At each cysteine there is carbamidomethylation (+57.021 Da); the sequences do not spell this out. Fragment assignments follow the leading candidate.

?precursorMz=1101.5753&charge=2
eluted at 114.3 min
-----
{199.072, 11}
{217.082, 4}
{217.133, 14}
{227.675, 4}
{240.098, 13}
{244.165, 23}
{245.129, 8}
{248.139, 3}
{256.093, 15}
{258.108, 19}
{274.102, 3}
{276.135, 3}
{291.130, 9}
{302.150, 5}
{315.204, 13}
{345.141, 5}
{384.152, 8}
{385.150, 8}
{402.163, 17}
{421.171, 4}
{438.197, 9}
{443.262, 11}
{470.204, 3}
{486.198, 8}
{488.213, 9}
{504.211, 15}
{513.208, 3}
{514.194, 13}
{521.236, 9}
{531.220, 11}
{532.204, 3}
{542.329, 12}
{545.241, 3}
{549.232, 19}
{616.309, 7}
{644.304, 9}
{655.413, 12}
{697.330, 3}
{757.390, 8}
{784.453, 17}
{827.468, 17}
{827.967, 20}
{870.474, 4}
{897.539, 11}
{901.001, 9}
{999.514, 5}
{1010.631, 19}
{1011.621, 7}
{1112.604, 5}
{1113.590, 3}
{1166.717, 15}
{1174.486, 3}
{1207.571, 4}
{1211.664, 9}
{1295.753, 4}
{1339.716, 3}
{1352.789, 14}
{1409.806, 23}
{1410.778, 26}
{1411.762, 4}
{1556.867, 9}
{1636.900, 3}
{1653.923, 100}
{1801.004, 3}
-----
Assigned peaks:
1653.923,y16+
244.165,y2+
1409.806,y14+
827.967,y16++ isotope
258.108,int. EQ
1010.631,y9+
549.232,b5+
784.453,y7+
827.468,y16++
402.163,b4+
256.093,b3-H2O+
1166.717,y11+
217.133,int. FP-CO
1352.789,y13+
315.204,y3+
240.098,int. EQ-H2O
542.329,y5+
655.413,y6+
531.220,b5-H2O+
443.262,y4+
199.072,int. SE-H2O
897.539,y8+
901.001,y17++
488.213,int. PFGGE
521.236,a5+
1556.867,y15+
384.152,b4-H2O+
245.129,int. FP
302.150,int. PFG
345.141,int. SEQ
1295.753,y12+
217.082,int. SE
532.204,b5-NH3+
274.102,b3+
276.135,int. QF
1801.004,y17+
1636.900,y16-NH3+
248.139,int. QF-CO
Proposed peptides:
- GSEQFPFGGEGVLIELVQAPK (0.99)
Modified residues: none
Monoisotopic mass: 2201.1368 Da
Error: -0.4 ppm
Explained intensity: 74%
Cleavages seen: 16 of 20
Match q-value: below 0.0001
Protein match: VOC domain-containing protein (MXAN_3575, Q1D6F8)
Residues: 152-172
Precursor neutral mass: 2201.136 Da
Order not fixed by the main ion series: G1-E3, G11-V12, P20-K21

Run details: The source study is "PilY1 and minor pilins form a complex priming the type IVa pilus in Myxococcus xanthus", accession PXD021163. Sample organism: Myxococcus xanthus DK 1622. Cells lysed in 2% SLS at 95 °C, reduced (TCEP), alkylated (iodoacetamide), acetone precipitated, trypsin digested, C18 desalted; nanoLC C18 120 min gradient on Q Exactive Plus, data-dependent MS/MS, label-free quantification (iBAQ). The sample: strain: DK1622 derivative. Proteins were proteolysed with trypsin.